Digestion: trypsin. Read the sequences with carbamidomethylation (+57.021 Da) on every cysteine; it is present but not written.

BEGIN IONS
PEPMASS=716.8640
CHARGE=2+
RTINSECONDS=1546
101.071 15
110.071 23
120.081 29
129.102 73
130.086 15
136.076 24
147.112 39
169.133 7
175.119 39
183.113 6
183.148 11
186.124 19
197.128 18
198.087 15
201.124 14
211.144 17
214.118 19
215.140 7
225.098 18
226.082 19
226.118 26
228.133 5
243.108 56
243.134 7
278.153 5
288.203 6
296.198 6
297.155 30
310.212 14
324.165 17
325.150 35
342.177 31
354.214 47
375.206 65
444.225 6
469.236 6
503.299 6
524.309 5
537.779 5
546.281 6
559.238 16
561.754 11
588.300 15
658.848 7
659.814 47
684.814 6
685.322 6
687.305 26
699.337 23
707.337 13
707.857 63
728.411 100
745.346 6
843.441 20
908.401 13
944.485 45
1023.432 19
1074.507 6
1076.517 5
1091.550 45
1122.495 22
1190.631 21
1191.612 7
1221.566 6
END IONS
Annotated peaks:
- 147.112: y_1+ +K
- 278.153: y_2+ +M
- 375.206: y_3+ +P
- 503.299: y_4+ +K
- 728.411: y_6+ +PQ
- 843.441: y_7+ +D
- 944.485: y_8+ +T
- 1091.550: y_9+ +F
- 546.281: y_9++
- 1190.631: y_10+ +V
- 243.108: b_2+ +QN
- 342.177: b_3+ +V
- 129.102: y_1-H2O+
- 130.086: y_1-NH3+
- 225.098: b_2-H2O+
- 226.082: b_2-NH3+
- 324.165: b_3-H2O+
- 325.150: b_3-NH3+
- 687.305: b_6-H2O+
- 101.071: a_1+
- 707.857: prec-H2O++
- 186.124: internal NV-CO
- 214.118: internal NV
- 226.118: internal PQ
- 354.214: internal PQK
- 120.081: F immonium
Candidates, best first:
1) QNVFTDPQKPMK (99%)
Mods: none; Share of listed intensity explained: 63%; Precursor neutral mass: 1431.713 Da; Stretches of unproven order: Q1-N2, P7-Q8